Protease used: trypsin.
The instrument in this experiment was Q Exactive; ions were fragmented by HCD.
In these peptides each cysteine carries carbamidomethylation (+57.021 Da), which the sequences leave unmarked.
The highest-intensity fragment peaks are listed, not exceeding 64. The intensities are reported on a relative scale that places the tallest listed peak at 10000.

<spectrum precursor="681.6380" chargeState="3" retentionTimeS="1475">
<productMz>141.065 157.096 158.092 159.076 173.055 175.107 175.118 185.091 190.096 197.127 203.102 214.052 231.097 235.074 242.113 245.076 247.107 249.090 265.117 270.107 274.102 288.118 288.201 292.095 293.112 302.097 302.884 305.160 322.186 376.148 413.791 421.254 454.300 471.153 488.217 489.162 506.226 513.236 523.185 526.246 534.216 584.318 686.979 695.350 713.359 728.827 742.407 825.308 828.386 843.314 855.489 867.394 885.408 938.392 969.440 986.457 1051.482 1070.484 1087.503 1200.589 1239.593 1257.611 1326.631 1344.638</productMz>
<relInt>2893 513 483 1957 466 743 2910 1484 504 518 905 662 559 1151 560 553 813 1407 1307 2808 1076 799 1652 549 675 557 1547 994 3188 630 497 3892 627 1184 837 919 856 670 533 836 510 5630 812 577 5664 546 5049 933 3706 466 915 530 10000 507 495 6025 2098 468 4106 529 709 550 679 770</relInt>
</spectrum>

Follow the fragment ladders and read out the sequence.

Precursor m/z 681.6380, charge 3+, neutral mass 2041.892 Da.

For the y series, read from the C-terminus and start from water plus a proton (19.018):
y1 175.118: +156.100 = R
y2 322.186: +147.068 = F
y3 421.254: +99.068 = V
y4 584.318: +163.064 = Y
y5 713.359: +129.041 = E
y6 828.386: +115.027 = D
y7 885.408: +57.022 = G
y8 986.457: +101.049 = T
y9 1087.503: +101.046 = T
y10 1200.589: +113.086 = L/I
y11 1257.611: +57.022 = G
y12 1344.638: +87.027 = S
From the final y ion to the full peptide (MH+): 698.26 = unidentified residues

From the N-terminus, the b series, with one proton (1.007) as its origin:
b2 159.076: +158.069 = a gap that may be A + S, or G + T (this step gives no order)
b3 288.118: +129.042 = E
b? 843.314: +555.196 = unidentified residues

Between the cleavages of b 288.118 and y 1344.638, by the precursor mass: 411.15 = unidentified residues

So far the sequence reads [158.069 Da]E[411.15 Da]SGLTTGDEYVFR, with masses in place of the unread parts. L = Leu or Ile.

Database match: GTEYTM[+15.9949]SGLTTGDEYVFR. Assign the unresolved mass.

158.069 = GT (calculated 158.069)
411.15 = YTM[+15.9949] (calculated 411.146)
Its calculated mass is 2041.894 Da, and the precursor gives 2041.892.

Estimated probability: 99%
Interpreted peaks: 175.12 is y1; 322.19 is y2; 421.25 is y3; 584.32 is y4; 713.36 is y5; 828.39 is y6; 885.41 is y7; 986.46 is y8; 1087.50 is y9; 1200.59 is y10; 1257.61 is y11; 1344.64 is y12; 159.08 is b2; 288.12 is b3; 843.31 is b8; 158.09 is y1-NH3; 305.16 is y2-NH3; 695.35 is y5-H2O; 867.39 is y7-H2O; 1070.48 is y9-NH3; 1239.59 is y11-H2O; 1326.63 is y12-H2O; 141.07 is b2-H2O; 270.11 is b3-H2O; 534.22 is b5-H2O; 825.31 is b8-H2O; 938.39 is b9-H2O; 173.06 is int GD; 175.11 is int TT-CO; 185.09 is int TT-H2O; 203.10 is int TT; 231.10 is int TE; 235.07 is int M[+15.9949]S; 245.08 is int DE; 247.11 is int YT-H2O; 249.09 is int TM[+15.9949]; 265.12 is int YT; 274.10 is int TGD; 292.10 is int M[+15.9949]SG; 293.11 is int EY; 302.10 is int GDE